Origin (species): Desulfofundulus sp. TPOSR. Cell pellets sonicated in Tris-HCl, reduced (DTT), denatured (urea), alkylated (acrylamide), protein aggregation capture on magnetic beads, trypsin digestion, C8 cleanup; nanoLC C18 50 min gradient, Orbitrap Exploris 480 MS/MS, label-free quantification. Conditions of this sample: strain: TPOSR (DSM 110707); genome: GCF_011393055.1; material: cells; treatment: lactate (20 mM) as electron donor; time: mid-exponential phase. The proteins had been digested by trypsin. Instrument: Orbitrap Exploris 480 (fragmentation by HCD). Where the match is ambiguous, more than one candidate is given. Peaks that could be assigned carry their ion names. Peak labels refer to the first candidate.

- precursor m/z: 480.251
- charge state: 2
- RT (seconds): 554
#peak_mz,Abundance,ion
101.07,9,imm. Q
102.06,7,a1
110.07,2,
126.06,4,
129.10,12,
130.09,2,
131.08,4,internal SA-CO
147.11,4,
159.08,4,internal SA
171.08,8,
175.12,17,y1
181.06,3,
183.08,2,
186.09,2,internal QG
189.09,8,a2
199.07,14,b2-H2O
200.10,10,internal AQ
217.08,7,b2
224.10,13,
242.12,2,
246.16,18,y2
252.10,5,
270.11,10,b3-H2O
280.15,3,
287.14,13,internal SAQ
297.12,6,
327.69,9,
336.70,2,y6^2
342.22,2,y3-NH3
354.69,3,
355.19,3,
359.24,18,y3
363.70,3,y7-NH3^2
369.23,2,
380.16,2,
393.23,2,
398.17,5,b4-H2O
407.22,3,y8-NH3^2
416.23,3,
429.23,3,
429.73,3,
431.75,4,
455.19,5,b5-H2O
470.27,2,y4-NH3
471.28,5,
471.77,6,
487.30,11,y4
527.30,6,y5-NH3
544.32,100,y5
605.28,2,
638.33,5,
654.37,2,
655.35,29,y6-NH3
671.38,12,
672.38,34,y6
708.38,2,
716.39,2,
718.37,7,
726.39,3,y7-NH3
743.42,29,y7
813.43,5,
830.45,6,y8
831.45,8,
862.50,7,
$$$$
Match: ESAQGQLAR [99%]
Mods: none
Molecular formula: C38H66N14O15
Theoretical neutral mass: 958.4832 Da
Intensity explained: 70%
Backbone bonds with an ion: 8 of 8
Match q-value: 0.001
Protein: 2-oxoglutarate ferredoxin oxidoreductase subunit alpha (SAMN02745219_02100, A0A1M6HUB1)
Residues: 317-325
Precursor neutral mass: 958.487 Da
Order not shown by the fragments: none